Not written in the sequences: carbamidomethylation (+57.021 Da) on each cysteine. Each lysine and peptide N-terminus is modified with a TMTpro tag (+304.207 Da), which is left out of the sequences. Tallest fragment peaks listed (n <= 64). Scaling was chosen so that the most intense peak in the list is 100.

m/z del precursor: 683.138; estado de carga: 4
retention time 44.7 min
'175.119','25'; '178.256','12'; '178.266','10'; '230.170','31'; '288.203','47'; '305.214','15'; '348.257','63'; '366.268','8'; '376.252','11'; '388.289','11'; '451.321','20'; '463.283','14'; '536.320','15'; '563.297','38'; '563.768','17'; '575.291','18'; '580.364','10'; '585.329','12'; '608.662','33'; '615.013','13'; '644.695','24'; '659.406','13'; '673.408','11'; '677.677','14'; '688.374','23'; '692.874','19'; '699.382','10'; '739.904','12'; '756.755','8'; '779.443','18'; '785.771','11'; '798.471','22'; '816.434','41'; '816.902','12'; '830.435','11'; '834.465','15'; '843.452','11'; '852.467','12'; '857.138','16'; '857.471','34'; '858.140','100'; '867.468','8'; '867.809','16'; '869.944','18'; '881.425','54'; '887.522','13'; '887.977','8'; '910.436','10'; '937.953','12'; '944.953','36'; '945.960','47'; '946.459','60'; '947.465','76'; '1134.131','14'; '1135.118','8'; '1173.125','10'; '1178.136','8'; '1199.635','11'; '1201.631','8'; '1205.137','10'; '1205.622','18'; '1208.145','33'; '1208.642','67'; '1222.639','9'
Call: ASPVVEERPDKDFAEK
Match confidence: 99%
Lower-ranked matches: none close
PTMs: only the fixed ones; Elemental formula: C103[13C]21H200N24[15N]6O37; Calculated mass: 2728.5217 Da; Observed mass: 2728.523 Da; Order taken from the database: P3-V4, V5-E6, E7-R8, P9-D10, K11-D12, F13-A14
Annotation: 451.32 y1; 580.36 y2; 798.47 y4; 673.41 y6++; 779.44 y8++; 615.01 y10+++; 1134.13 y14++; 376.25 b1; 463.28 b2; 659.41 b4; 887.52 b6; 692.87 b10++; 644.70 b12+++; 348.26 a1; 305.21 cleaved tag

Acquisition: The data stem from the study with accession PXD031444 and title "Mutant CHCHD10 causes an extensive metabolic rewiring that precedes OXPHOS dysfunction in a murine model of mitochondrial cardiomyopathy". The sample originates from Mus musculus. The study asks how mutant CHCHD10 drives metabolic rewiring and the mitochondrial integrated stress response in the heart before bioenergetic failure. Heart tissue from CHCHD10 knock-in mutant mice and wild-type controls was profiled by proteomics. Sample conditions: material: heart. The digesting enzyme was trypsin. Fragmentation by HCD; spectra measured on Orbitrap Fusion Lumos.